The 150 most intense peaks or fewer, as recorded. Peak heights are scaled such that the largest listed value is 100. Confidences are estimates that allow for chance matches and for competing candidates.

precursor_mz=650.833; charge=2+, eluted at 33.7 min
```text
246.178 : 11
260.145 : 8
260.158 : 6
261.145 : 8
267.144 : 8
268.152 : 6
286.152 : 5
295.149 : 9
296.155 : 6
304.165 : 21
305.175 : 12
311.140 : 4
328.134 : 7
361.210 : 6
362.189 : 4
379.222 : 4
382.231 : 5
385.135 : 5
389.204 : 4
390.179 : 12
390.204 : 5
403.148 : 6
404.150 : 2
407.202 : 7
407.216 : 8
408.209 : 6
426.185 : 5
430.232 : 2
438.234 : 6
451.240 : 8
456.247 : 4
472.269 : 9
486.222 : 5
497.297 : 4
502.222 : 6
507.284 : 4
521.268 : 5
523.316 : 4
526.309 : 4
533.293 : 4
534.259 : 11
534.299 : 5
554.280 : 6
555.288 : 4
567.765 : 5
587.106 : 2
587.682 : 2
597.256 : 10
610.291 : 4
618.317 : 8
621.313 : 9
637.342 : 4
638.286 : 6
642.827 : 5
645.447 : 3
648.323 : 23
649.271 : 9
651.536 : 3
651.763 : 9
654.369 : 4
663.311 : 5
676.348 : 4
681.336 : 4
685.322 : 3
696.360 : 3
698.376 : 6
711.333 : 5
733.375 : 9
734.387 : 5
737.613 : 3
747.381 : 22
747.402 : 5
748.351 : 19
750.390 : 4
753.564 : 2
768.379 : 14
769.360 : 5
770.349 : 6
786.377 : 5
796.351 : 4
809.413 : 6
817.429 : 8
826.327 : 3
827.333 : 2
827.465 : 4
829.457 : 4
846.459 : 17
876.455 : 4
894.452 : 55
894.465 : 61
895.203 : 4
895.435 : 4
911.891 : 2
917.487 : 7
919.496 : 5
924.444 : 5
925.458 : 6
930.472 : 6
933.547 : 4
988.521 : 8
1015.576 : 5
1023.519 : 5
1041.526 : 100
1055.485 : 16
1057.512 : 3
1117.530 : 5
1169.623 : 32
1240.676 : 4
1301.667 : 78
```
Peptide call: MKFFVDTADVK [confident, 99%]
Matched intensity: 36% | Bond coverage: 8 of 10 | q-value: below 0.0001 | From protein: Probable transaldolase (tal, Q57B82) | Location: 1-11 | Taxon: Brucella abortus | Measured neutral mass: 1299.651 Da | Order not fixed by the main ion series: T7-A8, V10-K11
What each peak is:
246.178,y2
260.145,b2
361.210,y3
379.222,a3
389.204,b3-H2O
390.179,b3-NH3
403.148,int(DTAD)
404.150,int(DTAD) 13C
407.216,b3
521.268,y9 2+
533.293,y5
554.280,b4
555.288,b4 13C
648.323,y6
747.381,y7
768.379,b6
876.455,y8-H2O
894.452,y8
1023.519,y9-H2O
1041.526,y9
1055.485,b9
1169.623,y10
Looks chimeric with: ALEAALGEAESIK, charge 2, m/z 651.35; its peaks: b5 456.247, y6 676.348, y7 733.375, y8 846.459

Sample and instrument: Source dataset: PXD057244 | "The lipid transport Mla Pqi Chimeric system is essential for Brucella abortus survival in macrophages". The origin of the sample is Brucella abortus. Recorded for this sample: material: cell lysate; extract: Strep-tag affinity pull-down of MpcA (MagStrep XT beads). Protein cleavage by trypsin. The measurements were made on timsTOF Pro.